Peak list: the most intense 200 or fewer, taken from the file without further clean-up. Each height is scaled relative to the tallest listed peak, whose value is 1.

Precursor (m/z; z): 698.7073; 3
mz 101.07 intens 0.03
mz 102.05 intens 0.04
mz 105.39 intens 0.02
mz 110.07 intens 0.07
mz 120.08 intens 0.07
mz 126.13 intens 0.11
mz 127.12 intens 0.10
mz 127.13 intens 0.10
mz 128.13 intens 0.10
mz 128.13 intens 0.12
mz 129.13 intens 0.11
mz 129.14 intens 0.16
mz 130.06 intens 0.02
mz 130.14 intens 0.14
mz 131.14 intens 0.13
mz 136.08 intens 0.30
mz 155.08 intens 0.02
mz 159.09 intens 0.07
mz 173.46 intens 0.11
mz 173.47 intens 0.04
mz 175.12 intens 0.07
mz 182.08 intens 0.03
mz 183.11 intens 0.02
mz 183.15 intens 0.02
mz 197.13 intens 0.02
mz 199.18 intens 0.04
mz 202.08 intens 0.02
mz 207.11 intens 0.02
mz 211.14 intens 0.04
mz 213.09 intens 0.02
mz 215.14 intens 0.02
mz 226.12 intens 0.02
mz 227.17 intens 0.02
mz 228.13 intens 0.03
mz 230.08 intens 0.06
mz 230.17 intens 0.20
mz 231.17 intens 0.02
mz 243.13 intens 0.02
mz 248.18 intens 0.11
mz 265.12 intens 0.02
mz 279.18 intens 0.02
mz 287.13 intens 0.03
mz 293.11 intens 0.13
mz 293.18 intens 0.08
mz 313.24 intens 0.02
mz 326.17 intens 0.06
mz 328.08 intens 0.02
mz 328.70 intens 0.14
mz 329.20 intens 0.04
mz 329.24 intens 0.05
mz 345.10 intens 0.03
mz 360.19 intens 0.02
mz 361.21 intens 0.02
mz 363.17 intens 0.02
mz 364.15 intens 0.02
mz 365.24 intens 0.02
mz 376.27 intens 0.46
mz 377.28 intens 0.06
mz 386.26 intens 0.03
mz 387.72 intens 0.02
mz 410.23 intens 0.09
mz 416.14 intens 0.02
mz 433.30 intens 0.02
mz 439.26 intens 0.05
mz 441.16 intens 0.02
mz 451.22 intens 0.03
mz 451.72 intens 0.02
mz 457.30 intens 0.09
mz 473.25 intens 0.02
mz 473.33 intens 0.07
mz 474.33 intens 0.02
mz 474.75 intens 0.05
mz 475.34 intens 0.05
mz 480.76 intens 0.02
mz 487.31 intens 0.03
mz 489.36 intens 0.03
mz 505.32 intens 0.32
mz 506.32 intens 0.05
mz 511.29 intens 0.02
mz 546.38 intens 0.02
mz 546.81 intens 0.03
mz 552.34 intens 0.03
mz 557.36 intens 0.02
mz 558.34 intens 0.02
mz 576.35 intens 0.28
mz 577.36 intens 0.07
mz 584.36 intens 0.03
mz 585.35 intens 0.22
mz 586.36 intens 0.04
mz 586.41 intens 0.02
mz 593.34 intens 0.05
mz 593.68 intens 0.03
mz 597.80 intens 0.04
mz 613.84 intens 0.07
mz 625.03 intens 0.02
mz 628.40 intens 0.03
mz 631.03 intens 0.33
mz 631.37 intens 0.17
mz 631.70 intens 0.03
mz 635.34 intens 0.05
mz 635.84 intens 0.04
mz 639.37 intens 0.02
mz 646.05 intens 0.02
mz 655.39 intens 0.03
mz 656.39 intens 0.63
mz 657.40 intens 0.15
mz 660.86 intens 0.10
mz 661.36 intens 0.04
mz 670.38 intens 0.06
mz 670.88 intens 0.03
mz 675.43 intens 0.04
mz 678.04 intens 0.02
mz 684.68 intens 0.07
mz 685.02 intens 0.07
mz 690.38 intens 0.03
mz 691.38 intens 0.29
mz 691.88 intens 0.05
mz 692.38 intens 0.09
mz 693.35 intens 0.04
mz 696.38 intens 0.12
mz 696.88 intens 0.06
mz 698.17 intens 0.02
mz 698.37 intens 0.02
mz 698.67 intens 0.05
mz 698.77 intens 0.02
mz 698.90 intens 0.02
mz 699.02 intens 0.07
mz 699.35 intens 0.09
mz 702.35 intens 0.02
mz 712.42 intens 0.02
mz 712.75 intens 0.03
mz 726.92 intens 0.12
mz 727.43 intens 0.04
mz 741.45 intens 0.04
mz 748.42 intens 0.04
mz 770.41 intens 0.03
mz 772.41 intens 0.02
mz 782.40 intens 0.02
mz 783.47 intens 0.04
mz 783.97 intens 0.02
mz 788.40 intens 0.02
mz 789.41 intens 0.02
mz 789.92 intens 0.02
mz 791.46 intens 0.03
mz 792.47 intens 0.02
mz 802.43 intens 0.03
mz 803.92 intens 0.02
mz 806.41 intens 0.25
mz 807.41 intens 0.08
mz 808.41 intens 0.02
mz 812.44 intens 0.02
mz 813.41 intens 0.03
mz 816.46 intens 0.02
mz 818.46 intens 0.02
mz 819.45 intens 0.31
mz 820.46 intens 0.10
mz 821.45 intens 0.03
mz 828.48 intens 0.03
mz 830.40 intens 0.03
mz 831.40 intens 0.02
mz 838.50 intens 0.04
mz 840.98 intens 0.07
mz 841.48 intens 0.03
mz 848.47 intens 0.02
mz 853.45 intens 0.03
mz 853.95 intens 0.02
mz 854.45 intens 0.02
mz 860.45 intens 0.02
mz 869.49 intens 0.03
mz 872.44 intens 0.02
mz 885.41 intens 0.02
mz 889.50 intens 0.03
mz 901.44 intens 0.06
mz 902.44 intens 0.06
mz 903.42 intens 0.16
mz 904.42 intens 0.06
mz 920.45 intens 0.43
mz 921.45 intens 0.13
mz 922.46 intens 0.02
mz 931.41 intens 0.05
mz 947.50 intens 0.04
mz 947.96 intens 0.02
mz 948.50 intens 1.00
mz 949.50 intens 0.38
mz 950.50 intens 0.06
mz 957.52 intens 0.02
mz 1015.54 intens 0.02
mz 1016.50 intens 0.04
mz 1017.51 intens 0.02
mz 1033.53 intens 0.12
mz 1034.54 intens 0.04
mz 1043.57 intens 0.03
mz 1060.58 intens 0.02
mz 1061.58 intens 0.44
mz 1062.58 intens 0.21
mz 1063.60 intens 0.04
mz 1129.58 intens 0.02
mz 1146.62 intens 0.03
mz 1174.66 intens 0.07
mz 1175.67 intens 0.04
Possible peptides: {"[TMT6plex]-VQQAYELLNDDAEK[TMT6plex]": 0.99}
PTMs: a TMT 6/10/11-plex tag on the N-terminus and a TMT 6/10/11-plex tag on K14; Molecular formula: C86[13C]8H150N20[15N]2O31; Precursor mass error: -2.2 ppm; Bond coverage: 13 of 13; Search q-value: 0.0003; Protein's organism: Chaetomium thermophilum; Order not shown by the fragments: none
Peak labels:
948.50	b6
656.39	b4
376.27	y1
1061.58	b7
920.45	y6
949.50	b6 iso1
505.32	y2
819.45	b5
136.08	Imm-Y
691.38	y4
576.35	y3
806.41	y5
585.35	b3
1062.58	b7 iso1
230.17	whole tag
129.14	reporter ion
903.42	y6-NH3
657.40	b4 iso1
130.14	reporter ion
921.45	y6 iso1
131.14	reporter ion
293.11	int YE
1033.53	y7
128.13	reporter ion
129.13	reporter ion
126.13	reporter ion
128.13	reporter ion
127.13	reporter ion
820.46	b5 iso1
127.12	reporter ion
457.30	b2
692.38	y4 iso1
807.41	y5 iso1
577.36	y3 iso1
1174.66	b8
902.44	y6-H2O
950.50	b6 iso2
377.28	y1 iso1
230.08	int ND
904.42	y6-NH3 iso1
506.32	y2 iso1
329.24	b1
102.05	Imm-E
1016.50	y7-NH3
586.36	b3 iso1
1034.54	y7 iso1
199.18	int LL-CO
1175.67	b8 iso1
487.31	y2-H2O
345.10	int NDD
791.46	a5
1043.57	b7-H2O
1146.62	y8
228.13	int LN
628.40	a4
802.43	b5-NH3
101.07	Imm-Q
215.14	int EL-CO
788.40	y5-H2O
1017.51	y7-NH3 iso1
639.37	b4-NH3
364.15	int AYE
243.13	int EL
558.34	y3-H2O
557.36	a3
416.14	int NDDA
363.17	int QAY
265.12	int YE-CO
808.41	y5 iso2
1129.58	y8-NH3
227.17	int LL
202.08	int ND-CO
231.17	whole tag iso1
792.47	a5 iso1

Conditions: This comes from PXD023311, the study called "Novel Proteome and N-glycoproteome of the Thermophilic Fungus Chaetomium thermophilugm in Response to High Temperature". Material from Thermochaetoides thermophila was analysed. Enzyme used for proteolysis: trypsin. Fragment spectra were generated by HCD and measured on Q Exactive Plus.